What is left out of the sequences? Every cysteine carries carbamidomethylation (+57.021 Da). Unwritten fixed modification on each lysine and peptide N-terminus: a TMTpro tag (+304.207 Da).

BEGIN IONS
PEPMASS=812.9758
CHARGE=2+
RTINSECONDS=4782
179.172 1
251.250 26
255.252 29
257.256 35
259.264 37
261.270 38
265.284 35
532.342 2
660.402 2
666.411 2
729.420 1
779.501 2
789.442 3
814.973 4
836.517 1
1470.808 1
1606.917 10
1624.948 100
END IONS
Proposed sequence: NLQEGLQSK
Match confidence: 0.90
Mods: only the fixed ones
Chemical formula: C58[13C]14H123N15[15N]4O22
Theoretical neutral mass: 1623.9441 Da
Mass error: -4.3 ppm
Bonds covered: 5 of 8
Protein match: Protein TANC2 (Tanc1, G3H8L1)
Observed mass: 1623.937 Da
Order taken from the database: N1-L2, Q7-K9
Peak labels:
b2 532.34
b3 660.40
y3 666.41
y4 779.50
b4 789.44
y5 836.52
p 1624.95

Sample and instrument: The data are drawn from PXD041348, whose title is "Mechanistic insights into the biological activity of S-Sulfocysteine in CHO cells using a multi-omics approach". The sample was obtained from Cricetulus griseus. Experimental condition: run type: fraction series; strain: CHO-K1 GS; material: cells; extract: tryptic peptides, high pH reversed-phase fraction; fraction: fraction 3. The digest was prepared with trypsin. Tandem mass spectra were obtained on timsTOF Pro.